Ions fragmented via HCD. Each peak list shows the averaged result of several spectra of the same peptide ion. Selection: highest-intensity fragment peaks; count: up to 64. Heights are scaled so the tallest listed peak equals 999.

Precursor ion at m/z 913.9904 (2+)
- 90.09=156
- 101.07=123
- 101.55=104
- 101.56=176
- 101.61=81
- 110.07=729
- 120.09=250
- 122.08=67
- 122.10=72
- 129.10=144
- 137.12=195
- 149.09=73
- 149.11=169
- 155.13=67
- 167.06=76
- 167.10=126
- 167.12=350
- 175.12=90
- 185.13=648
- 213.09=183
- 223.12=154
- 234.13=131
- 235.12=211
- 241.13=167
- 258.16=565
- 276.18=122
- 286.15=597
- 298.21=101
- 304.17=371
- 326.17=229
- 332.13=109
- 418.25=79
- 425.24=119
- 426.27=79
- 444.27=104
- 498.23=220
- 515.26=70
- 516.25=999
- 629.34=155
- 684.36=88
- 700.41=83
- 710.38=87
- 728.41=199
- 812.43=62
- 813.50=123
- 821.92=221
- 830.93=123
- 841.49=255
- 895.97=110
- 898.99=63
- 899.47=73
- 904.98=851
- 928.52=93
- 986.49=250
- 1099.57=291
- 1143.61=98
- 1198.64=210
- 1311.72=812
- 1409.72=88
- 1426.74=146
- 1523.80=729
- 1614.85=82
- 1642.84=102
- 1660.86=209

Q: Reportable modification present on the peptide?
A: Yes. Reportable: a heavy SILAC label on R1 and a heavy SILAC label on R16.

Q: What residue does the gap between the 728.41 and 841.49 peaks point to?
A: The distance between the peaks is 113.08, which fits the residue mass of leucine or isoleucine (L/I), 113.08.

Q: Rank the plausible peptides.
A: R[+10.0083]HPDLVISSQGSNQLR[+10.0083], probability 99%

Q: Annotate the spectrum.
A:
101.07,Imm-Q
110.07,Imm-H
167.12,y1-H2O
185.13,y1
213.09,int. PD
235.12,int. HP
276.18,a2
298.21,y2
304.17,b2
326.17,int. PDL
425.24,int. PDLV
426.27,y3
516.25,b4
629.34,b5
684.36,y6
700.41,a6
728.41,b6
812.43,y7
813.50,a7
821.92,b15²⁺
830.93,y15²⁺
841.49,b7
904.98,parent-H2O²⁺
928.52,b8
986.49,y9
1099.57,y10
1143.61,b10
1198.64,y11
1311.72,y12
1409.72,y13-NH3
1426.74,y13
1523.80,y14
1614.85,a15
1642.84,b15
1660.86,y15

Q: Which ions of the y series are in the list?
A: y1, y2, y3, y6, y7, y9, y10, y11, y12, y13, y14 and y15.

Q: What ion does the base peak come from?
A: At m/z 516.25 the ion is b4, which denotes the first 4 residues (RHPD), charge 1+.

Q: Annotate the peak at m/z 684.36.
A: The peak at m/z 684.36 is assigned to y6, which represents the last 6 residues (GSNQLR), charge 1+.